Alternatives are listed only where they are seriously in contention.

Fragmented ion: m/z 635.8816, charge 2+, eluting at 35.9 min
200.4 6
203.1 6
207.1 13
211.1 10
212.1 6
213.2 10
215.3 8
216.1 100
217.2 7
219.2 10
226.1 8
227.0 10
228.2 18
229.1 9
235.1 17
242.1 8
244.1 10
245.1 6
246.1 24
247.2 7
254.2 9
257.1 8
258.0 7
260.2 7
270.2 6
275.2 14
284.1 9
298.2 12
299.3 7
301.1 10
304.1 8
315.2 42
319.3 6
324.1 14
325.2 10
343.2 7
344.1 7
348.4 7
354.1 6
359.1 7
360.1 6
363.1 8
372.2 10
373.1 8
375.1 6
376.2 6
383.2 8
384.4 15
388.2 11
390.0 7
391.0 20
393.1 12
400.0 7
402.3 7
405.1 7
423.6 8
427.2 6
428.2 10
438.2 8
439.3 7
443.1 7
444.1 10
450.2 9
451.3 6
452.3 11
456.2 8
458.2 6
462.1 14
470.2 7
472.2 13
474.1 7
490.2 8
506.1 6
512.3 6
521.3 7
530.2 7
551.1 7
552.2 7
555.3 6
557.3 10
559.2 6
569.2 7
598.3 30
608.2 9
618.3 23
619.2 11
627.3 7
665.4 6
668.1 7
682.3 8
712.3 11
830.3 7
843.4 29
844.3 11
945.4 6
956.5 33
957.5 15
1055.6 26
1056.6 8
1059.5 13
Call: SQVIMNPLLKK
Match confidence: 99%
Modifications: none
Share of listed intensity explained: 32%
Backbone bonds with an ion: 7 of 10
Organism: Bacillus subtilis
Measured neutral mass: 1269.749 Da
Order not shown by the fragments: S1-Q2, P7-L8
Fragment ions: 275.2 -> y2; 388.2 -> y3; 598.3 -> y5; 712.3 -> y6; 843.4 -> y7; 956.5 -> y8; 1055.6 -> y9; 216.1 -> b2; 315.2 -> b3; 428.2 -> b4; 559.2 -> b5; 257.1 -> y2-H2O; 844.3 -> y7 13C; 957.5 -> y8 13C; 1056.6 -> y9 13C

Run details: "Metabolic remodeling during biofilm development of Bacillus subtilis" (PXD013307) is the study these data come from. This one is from Bacillus subtilis subsp. subtilis NCIB 3610 = ATCC 6051 = DSM 10. Experimental condition: strain: NCIB 3610; material: pellicle biofilm cells; time: 32 h. Proteins were cut into peptides with trypsin. Peptide fragmentation: HCD. Fragments were measured at unit resolution, so match them within 0.5 m/z.